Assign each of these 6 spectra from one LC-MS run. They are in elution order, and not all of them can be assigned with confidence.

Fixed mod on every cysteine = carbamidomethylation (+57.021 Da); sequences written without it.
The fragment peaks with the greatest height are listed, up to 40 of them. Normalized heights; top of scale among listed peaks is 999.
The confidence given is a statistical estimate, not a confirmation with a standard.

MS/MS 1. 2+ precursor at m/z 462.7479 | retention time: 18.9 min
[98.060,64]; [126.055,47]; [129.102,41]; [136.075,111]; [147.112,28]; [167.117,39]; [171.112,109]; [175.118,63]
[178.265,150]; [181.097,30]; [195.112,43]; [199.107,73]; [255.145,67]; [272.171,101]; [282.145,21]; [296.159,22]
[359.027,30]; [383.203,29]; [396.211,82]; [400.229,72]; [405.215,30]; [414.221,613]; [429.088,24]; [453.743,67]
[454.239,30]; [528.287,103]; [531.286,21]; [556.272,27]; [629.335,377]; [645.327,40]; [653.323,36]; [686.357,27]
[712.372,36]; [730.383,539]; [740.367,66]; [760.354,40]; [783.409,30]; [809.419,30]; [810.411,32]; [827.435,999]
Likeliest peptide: LAQDQPPR
Chance of being right: 75%
Next best: PPGLGAGAER (prob. 5%)
Another sequence also explains some of the peaks.
Peak assignments under the best match:
272.171  y2+
255.145  y2-NH3+
453.743  precursor-H2O++
740.367  y6+
175.118  y1+
167.117  b2-H2O+
653.323  b6+
454.239  precursor-NH3++
556.272  b5+
296.159  b3-NH3+

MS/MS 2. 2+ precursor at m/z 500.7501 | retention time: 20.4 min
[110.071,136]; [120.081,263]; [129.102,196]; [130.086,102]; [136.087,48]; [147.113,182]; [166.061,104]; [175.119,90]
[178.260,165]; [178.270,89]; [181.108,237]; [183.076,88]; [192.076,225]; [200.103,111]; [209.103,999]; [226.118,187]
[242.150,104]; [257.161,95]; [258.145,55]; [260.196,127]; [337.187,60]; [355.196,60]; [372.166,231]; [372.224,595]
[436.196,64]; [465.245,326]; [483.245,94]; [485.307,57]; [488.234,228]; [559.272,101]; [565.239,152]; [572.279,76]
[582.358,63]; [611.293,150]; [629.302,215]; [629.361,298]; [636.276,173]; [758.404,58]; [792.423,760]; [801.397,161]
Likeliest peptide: AQEIAPEDK
Chance of being right: 90%
Next best: none close
Mass error: -1.6 ppm
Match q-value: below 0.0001
Peak assignments:
488.234  y4+
129.102  y1-H2O+
147.113  y1+
801.397  y7+
200.103  b2+
130.086  y1-NH3+
559.272  y5+
183.076  b2-NH3+

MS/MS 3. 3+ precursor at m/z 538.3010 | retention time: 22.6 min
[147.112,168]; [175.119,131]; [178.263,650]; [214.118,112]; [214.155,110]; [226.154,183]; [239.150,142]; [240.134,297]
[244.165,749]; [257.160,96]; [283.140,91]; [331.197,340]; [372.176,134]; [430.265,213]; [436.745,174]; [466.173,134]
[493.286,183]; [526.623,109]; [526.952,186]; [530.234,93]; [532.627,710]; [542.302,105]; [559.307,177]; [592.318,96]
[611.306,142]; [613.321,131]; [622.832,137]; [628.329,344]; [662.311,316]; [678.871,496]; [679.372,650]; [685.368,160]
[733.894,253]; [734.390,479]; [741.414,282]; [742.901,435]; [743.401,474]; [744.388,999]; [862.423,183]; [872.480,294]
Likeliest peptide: KQIEELKGQEVSPK
Chance of being right: 99%
Next best: none close
Mass error: -1.2 ppm
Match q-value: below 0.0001
Peak assignments:
744.388  y7+
244.165  y2+
532.627  precursor-NH3+++
679.372  y12++ 13C
678.871  y12++
734.390  y13-NH3++
743.401  y13++ 13C
742.901  y13++
628.329  b5+
331.197  y3+
240.134  b2-NH3+
872.480  y8+
741.414  b6+
733.894  b13++
430.265  y4+
226.154  y2-H2O+
493.286  y9++
559.307  y5+
436.745  y8++
147.112  y1+
685.368  b12++
611.306  b5-NH3+
239.150  b2-H2O+
372.176  int IEE
613.321  y11-H2O++
592.318  b10++
257.160  b2+

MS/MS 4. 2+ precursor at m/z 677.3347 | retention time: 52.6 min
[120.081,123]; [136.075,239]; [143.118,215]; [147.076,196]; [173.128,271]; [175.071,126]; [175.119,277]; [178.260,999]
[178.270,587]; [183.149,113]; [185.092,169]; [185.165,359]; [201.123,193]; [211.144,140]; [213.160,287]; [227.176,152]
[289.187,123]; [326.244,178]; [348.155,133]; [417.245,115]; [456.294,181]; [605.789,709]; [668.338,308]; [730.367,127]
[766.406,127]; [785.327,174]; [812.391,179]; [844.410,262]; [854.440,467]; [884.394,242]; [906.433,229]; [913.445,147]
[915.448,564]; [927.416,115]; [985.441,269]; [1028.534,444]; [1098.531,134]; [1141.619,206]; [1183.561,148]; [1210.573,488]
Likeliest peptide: GIDDVSVTSFSAR
Chance of being right: 90%
Next best: none close
Mass error: -1.7 ppm
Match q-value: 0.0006
Peak assignments:
854.440  y8+
668.338  y6+
175.119  y1+
143.118  a2+
1183.561  y11+
120.081  immonium F

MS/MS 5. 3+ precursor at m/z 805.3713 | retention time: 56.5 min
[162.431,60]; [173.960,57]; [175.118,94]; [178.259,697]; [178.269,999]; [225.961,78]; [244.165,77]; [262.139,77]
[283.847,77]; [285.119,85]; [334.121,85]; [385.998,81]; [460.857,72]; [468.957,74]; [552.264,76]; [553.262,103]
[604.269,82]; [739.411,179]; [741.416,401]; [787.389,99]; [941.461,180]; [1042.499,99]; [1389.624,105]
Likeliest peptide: QSSPDQVSPVSEMTSTSLYQDK
Chance of being right: 60%
Next best: none close
Peak assignments:
941.461  y8+
1389.624  y12+
553.262  y4+
1042.499  y9+
285.119  b3-H2O+
262.139  y2+

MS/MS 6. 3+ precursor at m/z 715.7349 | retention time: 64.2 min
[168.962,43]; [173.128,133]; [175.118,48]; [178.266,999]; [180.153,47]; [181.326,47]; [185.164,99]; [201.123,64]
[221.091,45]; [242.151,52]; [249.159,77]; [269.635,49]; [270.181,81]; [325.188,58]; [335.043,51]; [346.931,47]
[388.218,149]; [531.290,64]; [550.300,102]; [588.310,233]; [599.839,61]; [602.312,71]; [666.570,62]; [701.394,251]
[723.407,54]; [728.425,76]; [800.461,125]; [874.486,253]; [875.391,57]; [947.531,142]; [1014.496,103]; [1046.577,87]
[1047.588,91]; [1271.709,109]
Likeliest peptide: QRLPGPPGAPGAVFVLGGEGLR
Chance of being right: 90%
Next best: none close
Mass error: -1.2 ppm
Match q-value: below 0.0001
Peak assignments:
874.486  b9+
701.394  y7+
588.310  y6+
947.531  y9+
800.461  y8+
1271.709  y13+
550.300  b12++
270.181  int VLG
728.425  b7-H2O+
531.290  y5+
599.839  b13++
325.188  b6++
175.118  y1+

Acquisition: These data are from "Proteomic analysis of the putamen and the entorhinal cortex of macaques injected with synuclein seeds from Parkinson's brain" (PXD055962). Recorded for this sample: organism: Papio (baboon). The digesting enzyme was trypsin. These are HCD spectra acquired on Orbitrap Fusion Lumos.